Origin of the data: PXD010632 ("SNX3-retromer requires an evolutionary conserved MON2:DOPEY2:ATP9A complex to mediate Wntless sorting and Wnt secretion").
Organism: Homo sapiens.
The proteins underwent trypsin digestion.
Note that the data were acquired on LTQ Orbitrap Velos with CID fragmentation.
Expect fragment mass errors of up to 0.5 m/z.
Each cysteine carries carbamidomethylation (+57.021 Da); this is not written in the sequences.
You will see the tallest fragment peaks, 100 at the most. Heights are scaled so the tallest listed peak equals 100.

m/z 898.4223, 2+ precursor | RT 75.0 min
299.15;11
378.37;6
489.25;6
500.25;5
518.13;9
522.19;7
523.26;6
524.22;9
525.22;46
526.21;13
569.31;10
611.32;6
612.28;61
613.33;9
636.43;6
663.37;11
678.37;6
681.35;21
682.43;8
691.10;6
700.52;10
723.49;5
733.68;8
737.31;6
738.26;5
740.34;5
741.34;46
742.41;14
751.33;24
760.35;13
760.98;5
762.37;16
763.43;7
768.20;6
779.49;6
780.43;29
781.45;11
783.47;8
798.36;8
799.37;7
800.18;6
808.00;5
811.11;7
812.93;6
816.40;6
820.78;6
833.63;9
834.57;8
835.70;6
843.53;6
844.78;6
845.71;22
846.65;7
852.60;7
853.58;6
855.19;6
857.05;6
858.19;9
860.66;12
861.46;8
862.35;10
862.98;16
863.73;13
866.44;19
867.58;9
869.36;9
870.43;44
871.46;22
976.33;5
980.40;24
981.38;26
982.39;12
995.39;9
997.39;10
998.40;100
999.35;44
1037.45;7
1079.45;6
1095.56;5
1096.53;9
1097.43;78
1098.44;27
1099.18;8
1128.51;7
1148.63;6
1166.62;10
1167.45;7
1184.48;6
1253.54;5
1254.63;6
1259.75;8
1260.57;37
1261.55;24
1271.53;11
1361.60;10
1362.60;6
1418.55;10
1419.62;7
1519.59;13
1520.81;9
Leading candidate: YLTGTYVQEESPEGGR(+10.01)
Estimated probability: 0.99
Alternatives: none
Formula: C71[13C]6H116N16[15N]4O29
Precursor mass error: +0.0 ppm
Share of listed intensity explained: 60%
Bond coverage: 11 of 15
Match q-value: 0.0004
Measured neutral mass: 1794.830 Da
Peak annotations:
- 299.15: y3
- 525.22: y5
- 612.28: y6
- 741.34: y7
- 870.43: y8
- 998.40: y9
- 1097.43: y10
- 1260.57: y11
- 1361.60: y12
- 1418.55: y13
- 1519.59: y14
- 760.35: y14 2+
- 798.36: b7
- 1184.48: b10
- 1271.53: b11
- 980.40: y9-H2O
- 981.38: y9-NH3
- 1079.45: y10-H2O
- 780.43: b7-H2O
- 1037.45: b9-H2O
- 1253.54: b11-H2O
- 1254.63: b11-NH3
- 681.35: b6-H2O or y12 2+
- 526.21: y5 isotope
- 613.33: y6 isotope
- 742.41: y7 isotope
- 781.45: b7-H2O isotope
- 871.46: y8 isotope
- 982.39: y9-NH3 isotope
- 999.35: y9 isotope
- 1098.44: y10 isotope
- 1261.55: y11 isotope
- 1362.60: y12 isotope
- 1419.62: y13 isotope